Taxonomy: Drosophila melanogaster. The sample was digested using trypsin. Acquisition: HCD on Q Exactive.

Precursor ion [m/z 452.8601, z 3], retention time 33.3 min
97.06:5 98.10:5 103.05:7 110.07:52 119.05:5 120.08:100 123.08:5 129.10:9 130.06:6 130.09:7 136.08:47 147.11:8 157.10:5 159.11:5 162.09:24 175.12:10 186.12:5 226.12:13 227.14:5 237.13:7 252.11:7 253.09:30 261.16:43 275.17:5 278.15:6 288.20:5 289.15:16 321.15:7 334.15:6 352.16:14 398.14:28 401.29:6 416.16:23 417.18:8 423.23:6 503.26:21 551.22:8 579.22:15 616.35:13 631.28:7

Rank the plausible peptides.
HDYYFDVHNF
Posterior probability: 99%

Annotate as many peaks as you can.
imm(H) at 110.07 | imm(F) at 120.08 | imm(Y) at 136.08 | int(VH) at 237.13 | int(HN) at 252.11 | b2 at 253.09 | int(DVH) at 352.16 | b3-H2O at 398.14 | b3 at 416.16 | y3 at 417.18 | a4 at 551.22 | b4 at 579.22 | y5 at 631.28

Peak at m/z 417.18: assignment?
The peak at m/z 417.18 belongs to y3, i.e. the last 3 residues (HNF), charge 1+.

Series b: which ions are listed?
b2, b3 and b4.